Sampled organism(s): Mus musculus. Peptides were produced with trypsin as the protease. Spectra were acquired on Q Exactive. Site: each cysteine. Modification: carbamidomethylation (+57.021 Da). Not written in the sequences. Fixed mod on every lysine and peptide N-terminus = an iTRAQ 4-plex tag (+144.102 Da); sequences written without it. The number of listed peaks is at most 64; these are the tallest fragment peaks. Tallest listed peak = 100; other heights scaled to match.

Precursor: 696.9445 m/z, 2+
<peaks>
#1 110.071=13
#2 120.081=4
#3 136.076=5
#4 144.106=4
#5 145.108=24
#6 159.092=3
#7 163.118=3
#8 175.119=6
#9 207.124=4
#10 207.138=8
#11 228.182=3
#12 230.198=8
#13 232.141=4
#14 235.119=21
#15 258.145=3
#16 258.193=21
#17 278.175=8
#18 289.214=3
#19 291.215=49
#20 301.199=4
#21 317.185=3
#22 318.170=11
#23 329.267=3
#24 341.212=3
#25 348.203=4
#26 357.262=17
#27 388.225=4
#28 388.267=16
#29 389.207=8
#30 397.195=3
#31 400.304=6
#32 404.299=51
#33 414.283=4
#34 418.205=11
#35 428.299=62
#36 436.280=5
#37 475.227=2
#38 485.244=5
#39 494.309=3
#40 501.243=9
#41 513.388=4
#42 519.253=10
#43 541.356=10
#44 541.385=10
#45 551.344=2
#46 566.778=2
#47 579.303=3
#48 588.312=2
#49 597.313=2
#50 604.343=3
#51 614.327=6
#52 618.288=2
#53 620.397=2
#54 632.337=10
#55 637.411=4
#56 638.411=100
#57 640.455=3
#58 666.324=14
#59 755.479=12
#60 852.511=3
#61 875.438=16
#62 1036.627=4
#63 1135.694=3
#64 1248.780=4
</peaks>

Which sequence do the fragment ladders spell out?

Precursor: m/z 696.9445; charge: 2+; neutral mass: 1391.874 Da.

y fragments, read from the C-terminus, starting with one water and one proton (19.018):
y1 291.215: +272.197 = K(+144.10)
y2 404.299: +113.084 = L/I
y3 541.356: +137.057 = H
y4 638.411: +97.055 = P
y6 852.511: +214.100 = possibly D + V (order not shown)
y8 1036.627: +184.116 = possibly A + L/I (order not shown)
y9 1135.694: +99.067 = V
MH+ minus the last y ion: 257.19 = L/I with the terminal +144.10

b ions in order from the N-terminus, measured from a proton (1.007):
b1 258.193: +257.186 = L/I with the terminal +144.10
b2 357.262: +99.069 = V
b3 428.299: +71.037 = A
b4 541.385: +113.086 = L/I
b5 640.455: +99.070 = V
b6 755.479: +115.024 = D

The matching sequence is LVAIVDPHIK, which has a calculated mass of 1391.874 Da. The masses do not tell L from I, so that choice is not read from the ladders.

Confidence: 0.99
What each peak is: 638.411 y4 | 428.299 b3 | 404.299 y2 | 291.215 y1 | 145.108 whole tag | 235.119 internal PH | 258.193 b1 | 357.262 b2 | 110.071 imm H | 755.479 b6 | 541.356 y3 | 541.385 b4 | 230.198 a1 | 400.304 a3 | 1036.627 y8 | 348.203 internal PHI | 207.124 internal PH-CO | 513.388 a4 | 329.267 a2 | 640.455 b5 | 1135.694 y9 | 852.511 y6 | 620.397 y4-H2O